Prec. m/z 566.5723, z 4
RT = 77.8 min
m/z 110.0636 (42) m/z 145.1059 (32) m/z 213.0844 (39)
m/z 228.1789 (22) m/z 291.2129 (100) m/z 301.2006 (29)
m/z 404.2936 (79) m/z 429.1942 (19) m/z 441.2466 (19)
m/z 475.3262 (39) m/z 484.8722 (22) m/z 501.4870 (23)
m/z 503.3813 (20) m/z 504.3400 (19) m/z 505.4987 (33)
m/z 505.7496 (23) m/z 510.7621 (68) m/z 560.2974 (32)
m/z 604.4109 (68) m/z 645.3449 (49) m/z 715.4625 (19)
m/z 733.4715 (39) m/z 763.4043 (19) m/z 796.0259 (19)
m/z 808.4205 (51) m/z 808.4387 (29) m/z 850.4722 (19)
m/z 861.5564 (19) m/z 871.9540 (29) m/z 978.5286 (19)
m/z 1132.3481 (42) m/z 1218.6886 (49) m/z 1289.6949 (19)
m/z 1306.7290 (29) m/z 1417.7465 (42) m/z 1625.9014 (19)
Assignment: (itraq4)-EFK(itraq4)DPDVVAQLETVLK(itraq4)
P(correct): 99%
PTMs: an iTRAQ 4-plex tag on the N-terminus, an iTRAQ 4-plex tag on K3 and an iTRAQ 4-plex tag on K16 | Molecular formula: C95[13C]9H171N22[15N]3O30 | Share of listed intensity explained: 46% | Order taken from the database: E1-D4, P5-D6, V8-A9, L11-E12, T13-V14
Marked peaks: 291.2129 is y1, 404.2936 is y2, 510.7621 is b6^2+, 604.4109 is y4, 645.3449 is b9^2+, 1417.7465 is b10, 213.0844 is DP internal, 560.2974 is b7^2+, 808.4387 is b4, 871.9540 is b13-H2O^2+, 1289.6949 is b9, 978.5286 is b15-NH3^2+

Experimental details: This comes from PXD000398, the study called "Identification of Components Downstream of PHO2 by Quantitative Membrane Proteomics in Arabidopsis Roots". organism=Arabidopsis thaliana. Protease: trypsin. Instrument used: TripleTOF 5600.